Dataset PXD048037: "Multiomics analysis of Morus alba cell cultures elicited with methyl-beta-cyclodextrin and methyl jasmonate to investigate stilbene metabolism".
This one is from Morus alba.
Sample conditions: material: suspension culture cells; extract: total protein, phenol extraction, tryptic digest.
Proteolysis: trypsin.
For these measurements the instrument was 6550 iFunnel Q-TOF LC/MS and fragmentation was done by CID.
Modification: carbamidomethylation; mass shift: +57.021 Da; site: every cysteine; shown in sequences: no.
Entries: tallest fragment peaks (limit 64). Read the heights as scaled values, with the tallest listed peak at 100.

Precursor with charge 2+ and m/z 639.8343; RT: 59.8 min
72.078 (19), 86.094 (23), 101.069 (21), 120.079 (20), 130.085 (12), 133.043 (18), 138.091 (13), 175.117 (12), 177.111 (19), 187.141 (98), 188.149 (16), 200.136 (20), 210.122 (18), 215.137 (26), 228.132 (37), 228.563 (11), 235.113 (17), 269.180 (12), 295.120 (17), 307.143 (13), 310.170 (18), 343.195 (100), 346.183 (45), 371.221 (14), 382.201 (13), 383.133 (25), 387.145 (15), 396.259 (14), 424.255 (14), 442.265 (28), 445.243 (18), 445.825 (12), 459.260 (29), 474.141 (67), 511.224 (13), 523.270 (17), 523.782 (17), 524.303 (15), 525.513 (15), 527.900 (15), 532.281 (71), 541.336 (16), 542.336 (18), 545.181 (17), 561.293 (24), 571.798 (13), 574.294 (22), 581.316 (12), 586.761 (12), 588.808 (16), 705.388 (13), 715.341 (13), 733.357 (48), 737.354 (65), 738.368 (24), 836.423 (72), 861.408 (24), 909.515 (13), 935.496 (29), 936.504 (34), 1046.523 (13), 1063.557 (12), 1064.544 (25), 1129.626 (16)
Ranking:
#1 TLQVVYDIGGGR via the M+1 peak 90%
Mods: none
Formula: C56H92N16O18
Explained intensity: 53%
Bond coverage: 8 of 11
From protein: Aspartic proteinase nepenthesin-2 (L484_007149, W9S7C8)
Protein positions: 471-482
Order not fixed by the main ion series: T1-L2
Matched peaks:
72.078 → Imm-V
86.094 → Imm-L/I
101.069 → Imm-Q
175.117 → y1
187.141 → a2
215.137 → b2
228.132 → int(QV)
343.195 → b3
346.183 → y4
424.255 → b4-H2O
442.265 → b4
459.260 → y5
523.270 → y10-H2O 2+
524.303 → b5-NH3
532.281 → y10 2+
541.336 → b5
542.336 → b5 iso1
574.294 → y6
737.354 → y7
836.423 → y8
935.496 → y9
936.504 → y9 iso1
1046.523 → y10-NH3
1063.557 → y10